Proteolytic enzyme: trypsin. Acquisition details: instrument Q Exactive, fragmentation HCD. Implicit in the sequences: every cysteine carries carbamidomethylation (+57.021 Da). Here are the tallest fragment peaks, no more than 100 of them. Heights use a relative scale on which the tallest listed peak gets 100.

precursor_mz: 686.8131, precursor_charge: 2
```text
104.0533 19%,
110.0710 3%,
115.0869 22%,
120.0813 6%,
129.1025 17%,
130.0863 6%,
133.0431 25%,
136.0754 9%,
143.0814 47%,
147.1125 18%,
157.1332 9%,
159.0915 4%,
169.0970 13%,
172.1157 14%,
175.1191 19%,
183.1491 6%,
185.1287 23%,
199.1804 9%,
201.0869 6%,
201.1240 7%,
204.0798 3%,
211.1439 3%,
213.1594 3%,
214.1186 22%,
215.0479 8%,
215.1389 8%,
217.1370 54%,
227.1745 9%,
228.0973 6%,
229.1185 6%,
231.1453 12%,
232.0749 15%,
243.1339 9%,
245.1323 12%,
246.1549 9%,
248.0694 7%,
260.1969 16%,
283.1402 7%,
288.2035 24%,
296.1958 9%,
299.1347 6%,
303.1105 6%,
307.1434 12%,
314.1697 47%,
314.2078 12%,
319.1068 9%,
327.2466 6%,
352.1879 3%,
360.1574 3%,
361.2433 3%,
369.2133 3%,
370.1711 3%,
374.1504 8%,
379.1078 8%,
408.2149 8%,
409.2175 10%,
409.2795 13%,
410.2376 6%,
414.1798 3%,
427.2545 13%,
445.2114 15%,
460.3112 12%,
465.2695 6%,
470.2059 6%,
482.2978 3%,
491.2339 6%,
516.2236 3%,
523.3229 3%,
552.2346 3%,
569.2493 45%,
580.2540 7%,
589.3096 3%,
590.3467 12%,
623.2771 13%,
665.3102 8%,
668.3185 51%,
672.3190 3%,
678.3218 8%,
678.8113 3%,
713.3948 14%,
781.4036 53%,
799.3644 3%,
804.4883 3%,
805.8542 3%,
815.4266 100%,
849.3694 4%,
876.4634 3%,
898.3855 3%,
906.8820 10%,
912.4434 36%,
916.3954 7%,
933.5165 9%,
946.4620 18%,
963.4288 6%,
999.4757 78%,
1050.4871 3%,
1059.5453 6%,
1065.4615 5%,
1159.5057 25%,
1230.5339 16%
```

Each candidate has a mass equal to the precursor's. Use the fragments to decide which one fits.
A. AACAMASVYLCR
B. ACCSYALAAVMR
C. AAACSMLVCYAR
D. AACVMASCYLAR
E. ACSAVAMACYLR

C fits best.

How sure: 99%
Assignments:
175.1191: y1
246.1549: y2
409.2175: y3
569.2493: y4
668.3185: y5
781.4036: y6
912.4434: y7
999.4757: y8
1159.5057: y9
580.2540: y9 2+
1230.5339: y10
143.0814: b2
214.1186: b3
374.1504: b4
491.2339: y8-H2O 2+
115.0869: a2
303.1105: int. AAC
319.1068: int. ACS
379.1078: int. CSM
104.0533: M immonium
133.0431: C(cam) immonium
136.0754: Y immonium